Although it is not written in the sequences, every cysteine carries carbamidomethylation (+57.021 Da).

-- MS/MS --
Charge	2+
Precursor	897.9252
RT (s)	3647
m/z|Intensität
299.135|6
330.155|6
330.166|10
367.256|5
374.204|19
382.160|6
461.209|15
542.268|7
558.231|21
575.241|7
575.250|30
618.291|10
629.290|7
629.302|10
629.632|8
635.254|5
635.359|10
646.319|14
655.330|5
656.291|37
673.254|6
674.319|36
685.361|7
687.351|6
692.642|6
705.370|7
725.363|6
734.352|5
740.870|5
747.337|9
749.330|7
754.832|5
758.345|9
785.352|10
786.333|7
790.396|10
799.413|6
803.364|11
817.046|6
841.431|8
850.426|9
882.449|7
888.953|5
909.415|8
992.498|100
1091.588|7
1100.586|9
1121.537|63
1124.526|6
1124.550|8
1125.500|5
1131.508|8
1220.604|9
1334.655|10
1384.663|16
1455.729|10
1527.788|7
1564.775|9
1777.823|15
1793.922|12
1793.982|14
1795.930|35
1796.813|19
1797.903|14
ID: TDLMNVEPMEFIMPK (0.90)
PTMs: none
Elemental formula: C79H127N17O24S3
Monoisotopic mass: 1793.8402 Da
From protein: Beta sliding clamp (dnaN, A0A3M7TGK3)
Taxon: Chryseobacterium nematophagum
Observed mass: 1793.836 Da
Order taken from the database: T1-L3, P8-E10, F11-K15
Fragment assignments:
mz,ion
635.359,y5
992.498,y8
1121.537,y9
1220.604,y10
1334.655,y11
330.166,b3
461.209,b4
575.250,b5
674.319,b6
803.364,b7
558.231,b5-NH3
785.352,b7-H2O
786.333,b7-NH3
646.319,a6

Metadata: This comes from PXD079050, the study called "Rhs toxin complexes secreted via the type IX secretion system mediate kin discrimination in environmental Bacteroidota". The analysed material came from Chryseobacterium nematophagum. Cleaved with trypsin. The instrument used was timsTOF HT.